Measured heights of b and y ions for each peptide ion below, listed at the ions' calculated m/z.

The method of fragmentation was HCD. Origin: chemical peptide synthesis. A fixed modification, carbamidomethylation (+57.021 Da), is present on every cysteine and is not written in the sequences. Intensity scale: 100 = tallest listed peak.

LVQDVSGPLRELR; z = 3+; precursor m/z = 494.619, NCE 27
'213.160': 9 <b2>
'288.203': 4 <y2>
'341.218': 1 <b3>
'420.756': 4 <y7++>
'464.272': 10 <y8++>
'513.806': 12 <y9++>
'571.320': 23 <y10++>
'635.349': 100 <y11++>
'684.883': 13 <y12++>

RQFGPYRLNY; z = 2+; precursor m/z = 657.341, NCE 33
'432.235': 33 <b3>
'453.241': 100 <b7++>
'489.257': 67 <b4>
'566.804': 67 <b9++>
'749.373': 67 <b6>
'882.447': 67 <y7>
'1029.515': 100 <y8>
'1157.574': 100 <y9>

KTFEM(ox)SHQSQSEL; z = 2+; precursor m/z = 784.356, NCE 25
'610.772': 33 <b10++>
'654.288': 33 <b11++>
'718.809': 100 <b12++>
'1005.446': 11 <b8>

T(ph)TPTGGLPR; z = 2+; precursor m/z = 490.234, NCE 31
'175.119': 4 <y1>
'272.172': 7 <y2>
'300.677': 1 <y6++>
'349.203': 100 <y7++>
'385.256': 2 <y3>
'399.727': 8 <y8++>
'442.277': 6 <y4>
'499.299': 36 <y5>
'600.346': 59 <y6>
'697.399': 80 <y7>
'798.447': 19 <y8>

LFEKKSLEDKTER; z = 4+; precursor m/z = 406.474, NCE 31
'175.119': 24 <y1>
'216.136': 1 <b5+++>
'261.160': 4 <b2>
'267.156': 10 <y4++>
'304.162': 10 <y2>
'324.669': 18 <y5++>
'369.200': 1 <y9+++>
'389.190': 4 <y6++>
'405.209': 44 <y3>
'406.896': 5 <b10+++>
'411.898': 7 <y10+++>
'445.733': 5 <y7++>
'454.912': 7 <y11+++>
'488.279': 1 <b8++>
'489.249': 21 <y8++>
'503.935': 100 <y12+++>
'533.304': 17 <y4>
'545.793': 1 <b9++>
'553.296': 33 <y9++>
'617.344': 35 <y10++>
'648.331': 19 <y5>
'681.865': 12 <y11++>
'777.374': 9 <y6>
'890.458': 4 <y7>
'977.490': 12 <y8>
'1105.585': 2 <y9>

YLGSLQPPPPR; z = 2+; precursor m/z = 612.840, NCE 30
'272.172': 2 <y2>
'277.155': 12 <b2>
'282.169': 3 <y5++>
'334.176': 4 <b3>
'369.224': 6 <y3>
'421.208': 5 <b4>
'466.277': 9 <y4>
'534.292': 3 <b5>
'563.330': 100 <y5>
'662.351': 5 <b6>
'691.389': 19 <y6>
'804.473': 8 <y7>
'891.505': 4 <y8>
'948.526': 41 <y9>
'1061.610': 2 <y10>

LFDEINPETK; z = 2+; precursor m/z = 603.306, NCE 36
'147.113': 4 <y1>
'248.160': 31 <y2>
'261.160': 15 <b2>
'376.187': 11 <b3>
'377.203': 5 <y3>
'474.256': 100 <y4>
'505.229': 6 <b4>
'588.299': 30 <y5>
'701.383': 16 <y6>
'830.425': 15 <y7>
'945.452': 48 <y8>
'1092.521': 12 <y9>

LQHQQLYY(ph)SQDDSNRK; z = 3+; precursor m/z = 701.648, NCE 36
'147.113': 11 <y1>
'242.150': 10 <b2>
'252.648': 21 <y4++>
'310.162': 8 <y5++>
'318.167': 18 <b5++>
'379.209': 33 <b3>
'417.257': 9 <y3>
'504.289': 62 <y4>
'507.267': 44 <b4>
'619.316': 69 <y5>
'621.271': 8 <b9++>
'635.326': 44 <b5>
'678.267': 6 <y10++>
'734.343': 100 <y6>
'734.809': 8 <y11++>
'748.410': 50 <b6>
'862.401': 34 <y7>
'911.473': 25 <b7>
'931.397': 19 <y14++>
'949.433': 77 <y8>
'1192.463': 19 <y9>
'1355.526': 8 <y10>

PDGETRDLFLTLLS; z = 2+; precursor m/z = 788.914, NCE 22
'213.087': 1 <b2>
'219.134': 9 <y2>
'332.218': 4 <y3>
'399.151': 3 <b4>
'433.266': 6 <y4>
'516.243': 2 <b9++>
'546.350': 2 <y5>
'572.785': 10 <b10++>
'623.309': 57 <b11++>
'679.851': 100 <b12++>
'693.418': 1 <y6>
'736.393': 66 <b13++>
'884.411': 3 <b8>
'1031.479': 5 <b9>
'1144.563': 9 <b10>
'1245.611': 7 <b11>
'1358.695': 7 <b12>